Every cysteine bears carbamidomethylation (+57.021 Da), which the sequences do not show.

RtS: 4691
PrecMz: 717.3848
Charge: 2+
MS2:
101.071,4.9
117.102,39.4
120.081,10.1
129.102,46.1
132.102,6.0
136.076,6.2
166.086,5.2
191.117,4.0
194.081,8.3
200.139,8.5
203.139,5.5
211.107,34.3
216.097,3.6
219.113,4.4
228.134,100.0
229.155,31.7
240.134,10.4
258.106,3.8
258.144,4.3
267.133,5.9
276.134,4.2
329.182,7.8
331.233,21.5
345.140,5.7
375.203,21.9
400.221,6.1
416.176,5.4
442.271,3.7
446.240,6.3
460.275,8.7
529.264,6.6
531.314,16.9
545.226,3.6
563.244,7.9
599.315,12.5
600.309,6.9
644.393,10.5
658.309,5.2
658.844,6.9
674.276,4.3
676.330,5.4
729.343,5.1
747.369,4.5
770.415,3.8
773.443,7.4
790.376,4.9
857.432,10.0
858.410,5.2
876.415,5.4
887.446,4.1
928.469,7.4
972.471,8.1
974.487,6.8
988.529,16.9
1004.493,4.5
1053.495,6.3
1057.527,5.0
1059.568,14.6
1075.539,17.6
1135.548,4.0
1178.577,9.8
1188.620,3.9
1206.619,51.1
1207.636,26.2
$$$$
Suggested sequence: VQFASQEIAEKAL
Confidence in the match: 0.50
Other candidates: VQFASQELAEKAL (0.50)
These differ only by I and L, which have the same mass.
Precursor neutral mass: 1432.755 Da
Peak annotations for the first candidate:
101.07 → imm(Q)
120.08 → imm(F)
132.10 → y(1)
191.12 → internal-FA-CO
200.14 → a(2)
203.14 → y(2)
211.11 → b(2)-NH3
216.10 → internal-SQ
219.11 → internal-FA
228.13 → b(2)
240.13 → internal-EK-H2O
258.11 → internal-QE
258.14 → internal-EK
276.13 → internal-QF
329.18 → internal-AEK
331.23 → y(3)
345.14 → internal-SQE
375.20 → b(3)
400.22 → internal-AEKA
416.18 → internal-ASQE
442.27 → y(4)-H2O
446.24 → b(4)
460.28 → y(4)
531.31 → y(5)
644.39 → y(6)
658.84 → y(12)-H2O++
773.44 → y(7)
790.38 → b(7)
974.49 → b(9)
988.53 → y(9)
1059.57 → y(10)
1188.62 → y(11)-H2O
1206.62 → y(11)

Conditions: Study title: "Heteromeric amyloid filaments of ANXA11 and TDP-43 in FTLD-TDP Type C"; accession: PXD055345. Source species: Homo sapiens. Sample details: material: prefrontal cortex, sarkosyl-insoluble filament extract; clinical group: FTLD-TDP type C; extract: sarkosyl-insoluble, chymotrypsin digest; fraction: 2. Protein cleavage by chymotrypsin. Peptides were fragmented with HCD and the spectra were recorded on Q Exactive Plus.